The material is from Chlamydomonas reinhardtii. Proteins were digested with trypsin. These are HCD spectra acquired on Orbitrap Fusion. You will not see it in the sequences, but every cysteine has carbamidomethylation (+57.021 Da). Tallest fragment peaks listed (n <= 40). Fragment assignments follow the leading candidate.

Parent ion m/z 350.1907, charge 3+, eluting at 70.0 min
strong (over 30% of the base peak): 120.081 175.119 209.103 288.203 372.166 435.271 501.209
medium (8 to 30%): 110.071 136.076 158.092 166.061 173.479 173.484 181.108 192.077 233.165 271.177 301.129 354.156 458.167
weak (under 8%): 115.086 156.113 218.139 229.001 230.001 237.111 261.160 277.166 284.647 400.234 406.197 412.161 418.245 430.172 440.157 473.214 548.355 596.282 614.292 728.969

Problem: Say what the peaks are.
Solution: 110.071 (H immonium); 120.081 (F immonium); 136.076 (Y immonium); 158.092 (y(1)-NH3); 175.119 (y(1)); 181.108 (a(2)); 209.103 (b(2)); 218.139 (y(3)++); 233.165 (int LF-CO); 261.160 (int LF); 271.177 (y(2)-NH3); 288.203 (y(2)); 301.129 (int HY); 354.156 (b(3)-H2O); 372.166 (b(3)); 406.197 (int YEL); 412.161 (int HYE-H2O); 418.245 (y(3)-NH3); 430.172 (int HYE); 435.271 (y(3)); 473.214 (a(4)); 501.209 (b(4)); 548.355 (y(4)); 596.282 (b(5)-H2O); 614.292 (b(5))

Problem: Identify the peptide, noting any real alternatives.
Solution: AHYELFIR
Match probability: 99%

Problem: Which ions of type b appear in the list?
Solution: b2, b3, b4 and b5.